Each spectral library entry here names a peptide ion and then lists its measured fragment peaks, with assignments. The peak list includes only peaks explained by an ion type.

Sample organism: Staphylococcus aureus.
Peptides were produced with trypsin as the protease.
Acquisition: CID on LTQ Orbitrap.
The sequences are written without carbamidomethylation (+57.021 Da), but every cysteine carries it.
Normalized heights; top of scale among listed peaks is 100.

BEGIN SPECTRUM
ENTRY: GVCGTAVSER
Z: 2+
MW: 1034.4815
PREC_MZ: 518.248
1. m/z 175.119 (1) "y1"
2. m/z 304.161 (3) "y2"
3. m/z 317.128 (13) "b3"
4. m/z 374.149 (2) "b4"
5. m/z 391.194 (22) "y3"
6. m/z 431.198 (17) "y8-18^2"
7. m/z 440.203 (100) "y8^2"
8. m/z 457.186 (2) "b5-18"
9. m/z 475.197 (6) "b5"
10. m/z 490.262 (13) "y4"
11. m/z 509.243 (73) "precursor-18^2"
12. m/z 528.224 (5) "b6-18"
13. m/z 546.234 (6) "b6"
14. m/z 561.299 (12) "y5"
15. m/z 627.292 (7) "b7-18"
16. m/z 645.302 (13) "b7"
17. m/z 662.346 (7) "y6"
18. m/z 701.357 (2) "y7-18"
19. m/z 719.368 (32) "y7"
20. m/z 732.334 (3) "b8"
21. m/z 861.383 (3) "b9"
22. m/z 879.398 (15) "y8"
END SPECTRUM
Confidence: 99%